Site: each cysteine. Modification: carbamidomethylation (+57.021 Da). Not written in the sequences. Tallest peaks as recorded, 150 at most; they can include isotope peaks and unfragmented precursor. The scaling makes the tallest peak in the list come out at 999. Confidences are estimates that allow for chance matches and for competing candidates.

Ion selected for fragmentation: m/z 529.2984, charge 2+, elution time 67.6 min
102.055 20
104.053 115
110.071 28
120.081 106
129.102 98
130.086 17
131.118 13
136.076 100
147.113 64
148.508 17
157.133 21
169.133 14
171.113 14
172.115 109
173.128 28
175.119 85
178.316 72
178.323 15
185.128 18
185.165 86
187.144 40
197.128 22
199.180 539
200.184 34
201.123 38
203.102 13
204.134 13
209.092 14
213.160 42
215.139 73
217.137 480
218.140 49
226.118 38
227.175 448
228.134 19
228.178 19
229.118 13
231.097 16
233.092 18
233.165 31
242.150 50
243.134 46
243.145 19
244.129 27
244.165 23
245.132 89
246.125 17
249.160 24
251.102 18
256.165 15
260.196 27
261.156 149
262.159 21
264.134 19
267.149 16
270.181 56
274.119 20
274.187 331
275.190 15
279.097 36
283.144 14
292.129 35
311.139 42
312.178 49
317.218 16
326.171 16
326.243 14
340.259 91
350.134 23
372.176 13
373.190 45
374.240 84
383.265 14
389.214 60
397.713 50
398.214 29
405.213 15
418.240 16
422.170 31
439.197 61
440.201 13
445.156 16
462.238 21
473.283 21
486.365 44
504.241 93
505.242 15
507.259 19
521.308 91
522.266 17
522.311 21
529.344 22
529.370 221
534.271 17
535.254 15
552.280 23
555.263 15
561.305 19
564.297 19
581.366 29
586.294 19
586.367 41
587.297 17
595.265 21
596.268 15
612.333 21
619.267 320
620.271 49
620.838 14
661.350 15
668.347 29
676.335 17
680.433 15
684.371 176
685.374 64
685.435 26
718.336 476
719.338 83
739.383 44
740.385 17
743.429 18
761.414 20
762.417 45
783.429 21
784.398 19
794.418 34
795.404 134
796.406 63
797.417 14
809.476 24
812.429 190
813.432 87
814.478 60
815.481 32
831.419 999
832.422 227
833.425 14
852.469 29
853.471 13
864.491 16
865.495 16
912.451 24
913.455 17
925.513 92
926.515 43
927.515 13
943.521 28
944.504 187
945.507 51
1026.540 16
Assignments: y1 +R = 175.119, y2 +V = 274.187, y3 +D = 389.214, y4 +D = 504.241, y5 +D = 619.267, y6 +V = 718.336, y7 +L = 831.419, y8 +L = 944.504, b2 +IL = 227.175, b3 +L = 340.259, a2 = 199.180, LV-CO internal = 185.165, LV internal = 213.160, LLV internal = 326.243, VDDD internal = 445.156, a2+i = 200.184, b2+i = 228.178, y2+i = 275.190, y4+i = 505.242, y5+i = 620.271, y6+i = 719.338, y7+i = 832.422, y7+2i = 833.425, y8+i = 945.507
Suggested sequence: ILLVDDDVR
Match confidence: 50%
Not ruled out: LLLVDDDVR 50%
Mass alone cannot separate the I and L versions.
Precursor neutral mass: 1056.582 Da

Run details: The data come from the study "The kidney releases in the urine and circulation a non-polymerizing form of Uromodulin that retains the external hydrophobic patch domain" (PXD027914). The sample: organism: Homo sapiens; method: Orbitrap Fusion Lumos, trypsin digest, EThcD. Proteolytic enzyme: trypsin. The peptide ions were fragmented by HCD.